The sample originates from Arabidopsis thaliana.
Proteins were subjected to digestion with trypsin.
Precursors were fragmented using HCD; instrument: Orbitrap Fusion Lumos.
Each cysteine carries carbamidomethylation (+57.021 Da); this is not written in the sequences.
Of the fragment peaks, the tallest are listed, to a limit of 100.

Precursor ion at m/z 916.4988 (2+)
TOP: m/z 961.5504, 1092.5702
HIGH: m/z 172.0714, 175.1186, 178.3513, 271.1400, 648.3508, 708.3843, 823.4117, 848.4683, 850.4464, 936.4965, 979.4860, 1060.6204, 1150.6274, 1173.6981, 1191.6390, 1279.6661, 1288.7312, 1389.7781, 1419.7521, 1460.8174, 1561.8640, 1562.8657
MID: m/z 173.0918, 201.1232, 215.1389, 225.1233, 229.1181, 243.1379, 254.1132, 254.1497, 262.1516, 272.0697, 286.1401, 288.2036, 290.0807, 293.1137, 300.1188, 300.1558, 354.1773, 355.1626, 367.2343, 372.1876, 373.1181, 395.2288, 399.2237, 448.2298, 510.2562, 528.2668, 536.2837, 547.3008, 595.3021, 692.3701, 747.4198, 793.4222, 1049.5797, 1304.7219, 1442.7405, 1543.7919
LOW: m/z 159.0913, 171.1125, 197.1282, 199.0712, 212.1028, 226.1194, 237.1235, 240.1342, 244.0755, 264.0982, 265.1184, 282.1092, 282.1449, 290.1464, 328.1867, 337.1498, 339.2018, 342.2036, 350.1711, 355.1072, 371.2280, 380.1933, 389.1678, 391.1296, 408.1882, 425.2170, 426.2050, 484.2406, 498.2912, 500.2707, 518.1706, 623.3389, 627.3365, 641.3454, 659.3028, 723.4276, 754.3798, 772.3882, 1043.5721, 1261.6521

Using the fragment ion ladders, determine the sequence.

Precursor at m/z 916.4988 and 2+, hence neutral mass 1830.983 Da.

y series | from C-terminus | start H2O + H+ (19.018):
y1 175.1186: +156.1008 = R
y2 288.2036: +113.0850 = L/I
y4 547.3008: +259.0972 = maybe C(+57.02) + V, or M + Q; order not shown
y5 648.3508: +101.0500 = T
y6 747.4198: +99.0690 = V
y7 848.4683: +101.0485 = T
y8 961.5504: +113.0821 = L/I
y9 1060.6204: +99.0700 = V
y10 1173.6981: +113.0777 = L/I
y11 1288.7312: +115.0331 = D
y12 1389.7781: +101.0469 = T
y13 1460.8174: +71.0393 = A
y14 1561.8640: +101.0466 = T
Whole peptide (MH+) minus the last y ion: 270.13 = maybe N + R; order not shown

The b series is read from the N-terminus and starts from a proton (1.007):
b2 172.0714: +171.0641 = maybe G + N; order not shown
b3 271.1400: +99.0686 = V
b4 372.1876: +101.0476 = T
b? 659.3028: +287.1152 = maybe T + W; order not shown
b? 772.3882: +113.0854 = L/I

What the steps support is [gap 171.0641]VTATDLVLTVT[gap 259.0972]LR; they leave the rest open. Any L could be I.

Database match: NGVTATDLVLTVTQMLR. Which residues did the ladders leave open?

171.0641 = NG (calculated 171.064)
259.0972 = QM (calculated 259.099)
Its calculated mass is 1830.987 Da, and the precursor gives 1830.983.

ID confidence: firm
Annotated peaks:
m/z 175.1186: y1
m/z 288.2036: y2
m/z 547.3008: y4
m/z 648.3508: y5
m/z 747.4198: y6
m/z 848.4683: y7
m/z 961.5504: y8
m/z 1060.6204: y9
m/z 1173.6981: y10
m/z 1288.7312: y11
m/z 1389.7781: y12
m/z 1460.8174: y13
m/z 1561.8640: y14
m/z 172.0714: b2
m/z 271.1400: b3
m/z 372.1876: b4
m/z 659.3028: b7
m/z 772.3882: b8
m/z 254.1132: b3-NH3
m/z 354.1773: b4-H2O
m/z 355.1626: b4-NH3
m/z 425.2170: b5-H2O
m/z 754.3798: b8-H2O
m/z 328.1867: internal DLV
m/z 389.1678: internal TATD
m/z 1562.8657: y14 iso1